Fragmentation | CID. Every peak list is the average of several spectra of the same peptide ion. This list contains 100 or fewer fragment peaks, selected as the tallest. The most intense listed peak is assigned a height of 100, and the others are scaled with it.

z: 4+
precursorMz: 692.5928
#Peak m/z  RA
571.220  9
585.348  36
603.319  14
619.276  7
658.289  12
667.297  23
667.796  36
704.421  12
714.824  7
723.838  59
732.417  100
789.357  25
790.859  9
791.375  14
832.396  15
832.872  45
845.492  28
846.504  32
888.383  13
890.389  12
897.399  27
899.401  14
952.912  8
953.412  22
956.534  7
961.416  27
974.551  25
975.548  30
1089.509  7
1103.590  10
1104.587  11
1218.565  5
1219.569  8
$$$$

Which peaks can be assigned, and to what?
585.348 (b5); 603.319 (y4); 658.289 (y10-18^2); 667.297 (y10^2); 667.796 (y10^2 iso1); 704.421 (a6); 714.824 (y11-18^2); 723.838 (y11^2); 732.417 (b6); 789.357 (y12^2); 832.396 (y6); 832.872 (y13^2); 845.492 (b7); 888.383 (y14-18^2); 897.399 (y14^2); 952.912 (y15-18^2); 953.412 (y15-17^2); 956.534 (b8-18); 961.416 (y7); 974.551 (b8); 975.548 (b8 iso1); 1089.509 (y8); 1103.590 (b9); 1104.587 (b9 iso1); 1218.565 (y9); 1219.569 (y9 iso1)

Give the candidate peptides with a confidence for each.
KLETLFLEESMIDEKENDEWIR
Estimated probability: 99%

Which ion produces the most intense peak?
Identity of m/z 732.417: b6 - the first 6 residues (KLETLF), charge 1+.